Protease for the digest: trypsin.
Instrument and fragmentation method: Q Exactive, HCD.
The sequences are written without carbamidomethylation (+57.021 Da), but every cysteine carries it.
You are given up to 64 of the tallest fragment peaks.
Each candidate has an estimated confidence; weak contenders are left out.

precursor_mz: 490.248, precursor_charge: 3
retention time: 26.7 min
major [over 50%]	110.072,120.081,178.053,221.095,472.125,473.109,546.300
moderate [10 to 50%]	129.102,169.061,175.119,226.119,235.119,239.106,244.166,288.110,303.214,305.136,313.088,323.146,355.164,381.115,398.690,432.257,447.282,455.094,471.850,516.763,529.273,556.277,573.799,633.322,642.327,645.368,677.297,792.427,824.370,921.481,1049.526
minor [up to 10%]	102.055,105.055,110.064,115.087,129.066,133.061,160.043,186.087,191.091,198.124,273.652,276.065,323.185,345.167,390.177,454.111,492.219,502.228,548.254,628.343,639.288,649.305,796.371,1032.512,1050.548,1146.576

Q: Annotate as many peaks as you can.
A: y4 (546.300), immonium H (110.072), immonium F (120.081), y5 (645.368), b6 (677.297), y2 (303.214), y1 (175.119), y7 (921.481), b3-18 (305.136), y4-17 (529.273), b3 (323.146), y9^2 (573.799), b7 (824.370), y6 (792.427), int. PQ (226.119), y3 (432.257), y10-18^2 (633.322), int. HP (235.119), b2-17 (169.061), y8 (1049.526), y8-17^2 (516.763), y10^2 (642.327), y5-17 (628.343), b2 (186.087), b5 (548.254), immonium E (102.055), int. PQ-28 (198.124), int. PQEF (502.228), a7 (796.371), int. HPQE (492.219), y9 (1146.576), y5^2 (323.185), y8-17 (1032.512), a6 (649.305), b11-17^2 (639.288), y4^2 (273.652)

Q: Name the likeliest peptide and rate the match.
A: GQHPQEFVNEKR - high

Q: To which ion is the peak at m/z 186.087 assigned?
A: m/z: 186.087 | Ion: b2 | Description: the first 2 residues (GQ), charge 1+

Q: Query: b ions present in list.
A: b2, b3, b5, b6 and b7.